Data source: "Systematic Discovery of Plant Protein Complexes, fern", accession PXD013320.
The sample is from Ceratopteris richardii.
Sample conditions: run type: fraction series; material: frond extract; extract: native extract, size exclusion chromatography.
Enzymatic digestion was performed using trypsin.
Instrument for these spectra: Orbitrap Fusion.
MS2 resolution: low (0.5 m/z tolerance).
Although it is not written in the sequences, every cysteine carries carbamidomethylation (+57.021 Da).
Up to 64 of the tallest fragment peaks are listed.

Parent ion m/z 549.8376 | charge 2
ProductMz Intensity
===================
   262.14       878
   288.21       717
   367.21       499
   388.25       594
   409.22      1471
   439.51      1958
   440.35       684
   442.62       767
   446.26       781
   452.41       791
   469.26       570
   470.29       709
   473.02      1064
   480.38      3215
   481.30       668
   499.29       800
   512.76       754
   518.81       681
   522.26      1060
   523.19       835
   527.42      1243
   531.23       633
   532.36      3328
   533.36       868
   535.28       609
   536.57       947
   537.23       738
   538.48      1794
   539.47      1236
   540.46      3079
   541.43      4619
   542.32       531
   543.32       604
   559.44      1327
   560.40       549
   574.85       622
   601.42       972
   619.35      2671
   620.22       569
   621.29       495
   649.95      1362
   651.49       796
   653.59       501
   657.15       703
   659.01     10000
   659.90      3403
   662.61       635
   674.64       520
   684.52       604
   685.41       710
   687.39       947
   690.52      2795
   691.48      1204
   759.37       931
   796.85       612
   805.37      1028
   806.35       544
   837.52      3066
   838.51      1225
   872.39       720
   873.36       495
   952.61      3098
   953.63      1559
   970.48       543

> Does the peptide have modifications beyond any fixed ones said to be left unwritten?
No modifications to list.

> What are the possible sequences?
RIPIPIFDK (confidence 99%)

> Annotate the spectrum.
mz,ion
262.14,y2
367.21,b3
409.22,y3
480.38,b4
481.30,b4 iso1
522.26,y4
540.46,prec-H2O²⁺
559.44,b5-H2O
601.42,y5-H2O
619.35,y5
620.22,y5 iso1
690.52,b6
691.48,b6 iso1
837.52,b7
838.51,b7 iso1
952.61,b8
953.63,b8 iso1